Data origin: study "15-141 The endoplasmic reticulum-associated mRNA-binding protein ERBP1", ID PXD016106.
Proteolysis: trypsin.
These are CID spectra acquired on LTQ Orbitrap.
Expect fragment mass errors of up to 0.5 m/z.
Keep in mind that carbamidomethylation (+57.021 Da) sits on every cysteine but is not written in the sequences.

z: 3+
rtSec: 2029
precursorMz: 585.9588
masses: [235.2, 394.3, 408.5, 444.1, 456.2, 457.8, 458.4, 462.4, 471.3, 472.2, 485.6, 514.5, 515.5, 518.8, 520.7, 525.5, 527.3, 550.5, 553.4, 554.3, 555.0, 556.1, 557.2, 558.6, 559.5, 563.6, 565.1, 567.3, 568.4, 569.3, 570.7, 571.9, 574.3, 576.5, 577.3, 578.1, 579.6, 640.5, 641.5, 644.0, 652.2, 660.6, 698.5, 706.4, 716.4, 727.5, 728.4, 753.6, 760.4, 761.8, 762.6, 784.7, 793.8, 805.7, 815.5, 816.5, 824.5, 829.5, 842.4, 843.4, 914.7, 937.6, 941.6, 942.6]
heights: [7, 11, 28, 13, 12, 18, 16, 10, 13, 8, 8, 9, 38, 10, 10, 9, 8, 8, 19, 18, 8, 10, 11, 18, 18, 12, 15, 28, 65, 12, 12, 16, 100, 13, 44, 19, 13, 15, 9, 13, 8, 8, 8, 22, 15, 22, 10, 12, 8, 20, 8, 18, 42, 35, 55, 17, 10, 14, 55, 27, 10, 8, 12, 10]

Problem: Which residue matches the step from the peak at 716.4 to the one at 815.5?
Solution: Between the peaks lies a gap of 99.1, matching valine (V), for which the residue mass is 99.1.

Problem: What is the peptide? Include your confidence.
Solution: VACKEGAVVDSSTSAFK
Probability correct: 0.99

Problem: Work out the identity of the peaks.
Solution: 553.4 (y5); 640.5 (y6); 727.5 (y7); 842.4 (y8); 941.6 (y9); 471.3 (y9²⁺); 793.8 (y15²⁺); 716.4 (b7); 815.5 (b8); 408.5 (b8²⁺); 457.8 (b9²⁺); 515.5 (b10²⁺); 805.7 (b16²⁺); 728.4 (y7 iso1); 816.5 (b8 iso1); 843.4 (y8 iso1)